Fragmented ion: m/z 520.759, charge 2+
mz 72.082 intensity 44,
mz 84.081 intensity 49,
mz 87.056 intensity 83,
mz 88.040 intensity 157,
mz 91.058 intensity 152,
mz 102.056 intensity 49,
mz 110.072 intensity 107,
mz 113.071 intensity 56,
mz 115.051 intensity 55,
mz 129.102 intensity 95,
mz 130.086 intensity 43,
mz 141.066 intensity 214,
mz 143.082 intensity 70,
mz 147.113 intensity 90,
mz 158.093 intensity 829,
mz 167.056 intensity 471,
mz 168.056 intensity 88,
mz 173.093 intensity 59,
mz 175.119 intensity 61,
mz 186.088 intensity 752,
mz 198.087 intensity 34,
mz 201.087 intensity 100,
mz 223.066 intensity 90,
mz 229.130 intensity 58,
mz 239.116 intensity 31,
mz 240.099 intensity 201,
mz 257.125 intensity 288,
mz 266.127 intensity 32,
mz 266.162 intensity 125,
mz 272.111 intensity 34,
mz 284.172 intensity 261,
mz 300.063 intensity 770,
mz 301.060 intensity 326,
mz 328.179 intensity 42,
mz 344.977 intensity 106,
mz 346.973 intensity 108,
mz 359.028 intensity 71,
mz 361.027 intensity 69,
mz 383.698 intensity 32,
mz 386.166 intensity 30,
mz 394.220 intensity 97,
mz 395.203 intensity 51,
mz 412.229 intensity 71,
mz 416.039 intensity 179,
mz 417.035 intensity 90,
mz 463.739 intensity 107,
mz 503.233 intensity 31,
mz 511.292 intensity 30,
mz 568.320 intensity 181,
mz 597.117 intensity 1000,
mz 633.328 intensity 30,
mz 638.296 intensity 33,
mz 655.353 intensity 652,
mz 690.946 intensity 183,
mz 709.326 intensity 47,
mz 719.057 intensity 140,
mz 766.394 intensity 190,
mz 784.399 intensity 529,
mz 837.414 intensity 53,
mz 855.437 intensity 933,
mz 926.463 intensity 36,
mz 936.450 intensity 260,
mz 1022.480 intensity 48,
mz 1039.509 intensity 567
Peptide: NAAESGVQHK
Estimated probability: 99%
Mods: none
Chemical formula: C42H69N15O16
Explained intensity: 52%
Backbone bonds with an ion: 8 of 9
Residues the ladder does not order: G6-V7
Labelled peaks: V immonium at 72.082, K-NH3 immonium at 84.081, a1 at 87.056, E immonium at 102.056, H immonium at 110.072, y1-H2O at 129.102, y1-NH3 at 130.086, internal-AA at 143.082, y1 at 147.113, a2 at 158.093, internal-AE-CO at 173.093, b2 at 186.088, internal-AE at 201.087, a3 at 229.130, b3-H2O at 239.116, b3-NH3 at 240.099, b3 at 257.125, internal-QH at 266.127, y2-H2O at 266.162, y2 at 284.172, y6(2+) at 328.179, y7-H2O(2+) at 383.698, b4 at 386.166, y3-H2O at 394.220, y3-NH3 at 395.203, y3 at 412.229, y9(2+) at 463.739, y5 at 568.320, y6 at 655.353, y7 at 784.399, y8-H2O at 837.414, y8 at 855.437, y9 at 926.463

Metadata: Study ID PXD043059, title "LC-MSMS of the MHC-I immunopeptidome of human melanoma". This sample is of Homo sapiens origin. Conditions of this sample: extract: MHC class I immunoprecipitated peptides. No protease step here; the peptides were measured undigested. Analysis was carried out on orbitrap.